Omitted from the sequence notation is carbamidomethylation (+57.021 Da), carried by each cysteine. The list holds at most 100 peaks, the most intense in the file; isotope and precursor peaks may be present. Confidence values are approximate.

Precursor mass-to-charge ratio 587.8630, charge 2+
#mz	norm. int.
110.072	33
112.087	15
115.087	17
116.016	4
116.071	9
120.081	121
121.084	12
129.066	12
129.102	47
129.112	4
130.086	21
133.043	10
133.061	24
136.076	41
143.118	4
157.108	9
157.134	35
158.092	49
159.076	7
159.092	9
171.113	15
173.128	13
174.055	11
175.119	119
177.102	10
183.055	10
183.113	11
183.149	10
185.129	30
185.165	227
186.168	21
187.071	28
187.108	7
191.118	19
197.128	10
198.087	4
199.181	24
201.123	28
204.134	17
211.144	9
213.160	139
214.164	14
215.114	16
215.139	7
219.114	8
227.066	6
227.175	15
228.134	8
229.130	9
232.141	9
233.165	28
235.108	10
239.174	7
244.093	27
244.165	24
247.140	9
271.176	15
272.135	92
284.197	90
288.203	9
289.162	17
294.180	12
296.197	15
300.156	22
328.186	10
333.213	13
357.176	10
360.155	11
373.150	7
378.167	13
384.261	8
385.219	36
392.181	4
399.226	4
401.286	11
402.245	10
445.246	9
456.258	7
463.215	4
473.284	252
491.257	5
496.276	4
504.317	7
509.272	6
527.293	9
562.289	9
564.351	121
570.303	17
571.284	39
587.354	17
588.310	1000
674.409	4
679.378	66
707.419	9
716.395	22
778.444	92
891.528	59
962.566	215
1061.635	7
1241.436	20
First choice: LVALVDYLIR (0.99)
Modified residues: none | Elemental formula: C56H95N13O14 | Explained intensity: 39% | Cleavages seen: 9 of 9 | Stretches of unproven order: none
Interpreted peaks:
m/z 112.087: imm(R-17)
m/z 129.112: imm(R)
m/z 136.076: imm(Y)
m/z 143.118: VA-28 internal
m/z 157.108: y1-18
m/z 157.134: AL-28 internal
m/z 158.092: y1-17
m/z 171.113: VA internal
m/z 175.119: y1
m/z 185.129: AL internal
m/z 185.165: a2
m/z 186.168: a2 isotope
m/z 199.181: LI-28 internal
m/z 213.160: b2
m/z 214.164: b2 isotope
m/z 227.175: LI internal
m/z 271.176: y2-17
m/z 284.197: b3
m/z 288.203: y2
m/z 328.186: LVD internal
m/z 378.167: VDY internal
m/z 384.261: y3-17
m/z 392.181: DYL internal
m/z 399.226: ALVD internal
m/z 401.286: y3
m/z 564.351: y4
m/z 679.378: y5
m/z 778.444: y6
m/z 891.528: y7
m/z 962.566: y8
m/z 1061.635: y9

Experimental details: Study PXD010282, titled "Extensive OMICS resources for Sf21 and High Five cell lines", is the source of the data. Organisms in this study: Spodoptera frugiperda and Trichoplusia ni. Sample details: strain: Sf21; material: cells; extract: tryptic peptides, high pH reversed-phase prefractionated; method: MaxQuant Andromeda peak list, HCD FTMS. The digesting enzyme was trypsin. Where isotope peaks gave a fragment's charge, it was converted to its singly charged m/z.